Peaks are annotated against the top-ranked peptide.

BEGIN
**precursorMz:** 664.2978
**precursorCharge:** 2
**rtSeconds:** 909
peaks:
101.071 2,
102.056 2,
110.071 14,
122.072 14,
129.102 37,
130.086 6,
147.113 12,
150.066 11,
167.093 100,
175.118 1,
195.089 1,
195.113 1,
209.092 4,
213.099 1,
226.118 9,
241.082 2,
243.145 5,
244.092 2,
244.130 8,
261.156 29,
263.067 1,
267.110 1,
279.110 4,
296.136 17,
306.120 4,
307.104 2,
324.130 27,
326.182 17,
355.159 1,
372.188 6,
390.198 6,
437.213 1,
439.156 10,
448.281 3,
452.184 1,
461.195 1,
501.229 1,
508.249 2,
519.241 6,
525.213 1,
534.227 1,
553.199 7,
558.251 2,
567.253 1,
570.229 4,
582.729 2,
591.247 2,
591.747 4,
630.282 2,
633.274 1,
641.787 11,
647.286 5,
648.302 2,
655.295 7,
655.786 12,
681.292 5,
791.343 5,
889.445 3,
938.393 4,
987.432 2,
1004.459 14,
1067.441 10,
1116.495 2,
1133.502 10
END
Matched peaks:
y1 +K	147.11
y2 +N	261.16
y3 +E	390.20
y4 +E	519.24
y7 +NKQ	889.45
y8 +D	1004.46
y9 +E	1133.50
y9^2	567.25
b1 +(cam)-H	195.09
b2 +E	324.13
b3 +D	439.16
b4 +N	553.20
b5 +K	681.29
b7 +QE	938.39
b8 +E	1067.44
b8^2	534.23
b9^2 +N	591.25
y1-H2O	129.10
y1-NH3	130.09
y2-H2O	243.15
y2-NH3	244.13
y3-H2O	372.19
y4-H2O	501.23
y5-NH3	630.28
y8-NH3	987.43
y9-NH3	1116.50
y9-H2O^2	558.25
b2-H2O	306.12
b6-H2O	791.34
b7-NH3^2	461.20
b8-H2O^2	525.21
b9-NH3^2	582.73
a1	167.09
a2	296.14
precursor-H2O^2	655.30
precursor-NH3^2	655.79
internal-EN	244.09
imm(Q)	101.07
imm(E)	102.06
imm(H)	110.07
Leading candidate: (cam)-HEDNKQEENK
Confidence: likely, 65%
Also possible: H(cam)EDNKQEENK (unlikely, 25%)
Protein's organism: Homo sapiens | Observed mass: 1326.581 Da

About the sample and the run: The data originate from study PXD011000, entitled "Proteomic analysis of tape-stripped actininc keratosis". The specimen is from Homo sapiens. Conditions of this sample: material: skin stratum corneum (tape strip); clinical group: actinic keratosis lesion. Enzymatic digestion was performed using trypsin. How were the spectra acquired? On Q Exactive, using HCD.